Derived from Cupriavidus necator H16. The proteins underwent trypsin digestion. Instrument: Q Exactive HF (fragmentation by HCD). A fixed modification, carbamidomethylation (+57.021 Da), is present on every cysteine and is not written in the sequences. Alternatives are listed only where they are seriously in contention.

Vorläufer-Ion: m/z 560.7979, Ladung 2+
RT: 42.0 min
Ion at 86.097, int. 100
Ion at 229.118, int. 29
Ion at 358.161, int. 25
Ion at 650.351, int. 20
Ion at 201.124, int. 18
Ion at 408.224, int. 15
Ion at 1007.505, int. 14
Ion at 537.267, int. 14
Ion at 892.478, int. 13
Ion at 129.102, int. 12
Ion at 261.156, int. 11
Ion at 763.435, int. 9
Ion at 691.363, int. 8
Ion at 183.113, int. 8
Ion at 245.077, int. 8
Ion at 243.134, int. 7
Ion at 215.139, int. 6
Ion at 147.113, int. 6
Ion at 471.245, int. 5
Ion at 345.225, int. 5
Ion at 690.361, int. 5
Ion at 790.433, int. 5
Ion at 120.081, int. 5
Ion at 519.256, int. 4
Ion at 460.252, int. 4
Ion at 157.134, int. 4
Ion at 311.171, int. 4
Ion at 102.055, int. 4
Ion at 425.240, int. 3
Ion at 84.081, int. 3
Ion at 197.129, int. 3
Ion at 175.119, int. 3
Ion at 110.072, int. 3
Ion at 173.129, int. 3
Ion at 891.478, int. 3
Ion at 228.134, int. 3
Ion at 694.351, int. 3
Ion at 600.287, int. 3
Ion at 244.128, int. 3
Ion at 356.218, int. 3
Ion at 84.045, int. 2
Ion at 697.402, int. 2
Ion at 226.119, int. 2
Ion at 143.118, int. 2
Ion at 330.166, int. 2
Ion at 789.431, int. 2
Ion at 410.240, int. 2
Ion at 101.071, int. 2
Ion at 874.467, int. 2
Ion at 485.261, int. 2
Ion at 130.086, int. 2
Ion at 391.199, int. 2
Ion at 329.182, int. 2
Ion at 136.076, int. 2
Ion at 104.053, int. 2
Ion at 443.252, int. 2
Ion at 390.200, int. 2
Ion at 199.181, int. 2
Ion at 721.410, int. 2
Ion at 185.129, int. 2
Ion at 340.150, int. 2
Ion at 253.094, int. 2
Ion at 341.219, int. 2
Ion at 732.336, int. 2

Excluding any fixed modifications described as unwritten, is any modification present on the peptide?
No, none.

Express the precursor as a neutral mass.
Multiplying (m/z − 1.00728) by 2 gives a neutral mass of 1119.581 Da.

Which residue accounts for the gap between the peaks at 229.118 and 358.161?
The gap amounts to 129.043; the matching residue is glutamate (E) at residue mass 129.043.

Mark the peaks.
147.113 [y1], 261.156 [y2], 408.224 [y3], 537.267 [y4], 650.351 [y5], 763.435 [y6], 892.478 [y7], 1007.505 [y8], 229.118 [b2], 358.161 [b3], 471.245 [b4], 129.102 [y1-H2O], 130.086 [y1-NH3], 244.128 [y2-NH3], 391.199 [y3-NH3], 519.256 [y4-H2O], 874.467 [y7-H2O], 340.150 [b3-H2O], 201.124 [a2], 330.166 [a3], 443.252 [a4], 215.139 [internal EI-CO], 243.134 [internal EI], 245.077 [internal DE], 356.218 [internal EII], 390.200 [internal IEF], 485.261 [internal EIIE], 84.045 [immonium E-H2O], 84.081 [immonium K-NH3], 86.097 [immonium L/I], 102.055 [immonium E], 120.081 [immonium F]

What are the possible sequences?
IDEIIEFNK
Estimated confidence: almost certain

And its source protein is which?
Uptake hydrogenase large subunit (hoxG, P31891), residues 265 to 273.

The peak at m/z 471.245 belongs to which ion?
The signal at m/z 471.245 is annotated b4: the first 4 residues (IDEI), charge 1+.

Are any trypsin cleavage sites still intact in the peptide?
No.